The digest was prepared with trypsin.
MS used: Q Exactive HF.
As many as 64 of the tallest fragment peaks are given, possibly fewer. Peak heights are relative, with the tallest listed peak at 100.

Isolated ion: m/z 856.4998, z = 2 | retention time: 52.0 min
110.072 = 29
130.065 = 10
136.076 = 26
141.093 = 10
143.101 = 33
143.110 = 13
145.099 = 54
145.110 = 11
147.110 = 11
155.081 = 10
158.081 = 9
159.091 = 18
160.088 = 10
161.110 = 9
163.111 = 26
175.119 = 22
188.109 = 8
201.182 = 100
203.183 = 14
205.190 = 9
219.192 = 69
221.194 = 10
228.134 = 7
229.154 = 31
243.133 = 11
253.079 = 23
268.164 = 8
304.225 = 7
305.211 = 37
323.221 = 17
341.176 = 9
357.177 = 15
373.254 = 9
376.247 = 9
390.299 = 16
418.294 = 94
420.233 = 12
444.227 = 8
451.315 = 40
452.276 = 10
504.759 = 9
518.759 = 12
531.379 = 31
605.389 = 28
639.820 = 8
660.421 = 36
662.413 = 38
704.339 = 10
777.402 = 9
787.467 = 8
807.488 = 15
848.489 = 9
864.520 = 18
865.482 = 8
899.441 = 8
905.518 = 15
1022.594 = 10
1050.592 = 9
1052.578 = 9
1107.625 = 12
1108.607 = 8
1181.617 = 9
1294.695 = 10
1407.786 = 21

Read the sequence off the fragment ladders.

Precursor record: m/z 856.4998 | charge 2+ | neutral mass 1710.985 Da.

y series, C-terminal residue first, counted from water plus a proton (19.018):
y1 451.315: +432.297 = K(+304.21)
y3 605.389: +154.074 = a gap consistent with G + P
y4 662.413: +57.024 = G
y5 848.489: +186.076 = W
y6 905.518: +57.029 = G
y7 1052.578: +147.060 = F
y8 1181.617: +129.039 = E
y9 1294.695: +113.078 = L/I
Gap between the last y ion and the whole peptide (MH+): 417.30 = L/I with the terminal +304.21

We read the b series from the N-terminus, starting from a proton (1.007):
b1 418.294: +417.287 = L/I with the terminal +304.21
b2 531.379: +113.085 = L/I
b3 660.421: +129.042 = E
b4 807.488: +147.067 = F
b5 864.520: +57.032 = G
b6 1050.592: +186.072 = W
b7 1107.625: +57.033 = G
From the final b ion to the whole peptide (MH+ minus water): 586.36 = a stretch that the mass alone does not identify

What the steps support is [+304.2054]-LLEFGWG<154.074>K[+304.2054]; they leave the rest open. Any L could be I.

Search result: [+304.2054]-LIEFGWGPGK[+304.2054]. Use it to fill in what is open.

154.074 = PG (calculated 154.074)
Calculated mass 1710.992 Da; observed 1710.985 Da.

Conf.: 0.99
Interpreted peaks: 451.315: y1, 605.389: y3, 662.413: y4, 848.489: y5, 905.518: y6, 1052.578: y7, 1181.617: y8, 1294.695: y9, 418.294: b1, 531.379: b2, 660.421: b3, 807.488: b4, 864.520: b5, 1050.592: b6, 1107.625: b7, 390.299: a1, 1022.594: a6, 159.091: Imm-W, 305.211: whole tag